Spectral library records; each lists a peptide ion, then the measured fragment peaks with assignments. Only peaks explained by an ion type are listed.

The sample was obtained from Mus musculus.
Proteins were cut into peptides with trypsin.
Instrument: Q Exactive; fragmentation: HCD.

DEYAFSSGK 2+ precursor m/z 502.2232
pic 136.076 / 100 = Imm-Y
pic 217.082 / 77 = a2
pic 245.077 / 53 = b2
pic 596.304 / 49 = y6
pic 129.102 / 48 = y1-H2O
pic 84.045 / 42 = Imm-E-H2O
pic 147.113 / 42 = y1
pic 525.268 / 42 = y5
pic 759.370 / 36 = y7
pic 84.082 / 34 = Imm-K-NH3
pic 120.081 / 32 = Imm-F
pic 378.201 / 31 = y4
pic 291.167 / 28 = y3
pic 102.056 / 25 = Imm-E
pic 130.086 / 22 = y1-NH3
pic 88.040 / 16 = a1
pic 204.135 / 15 = y2
Confidence in the match: 99%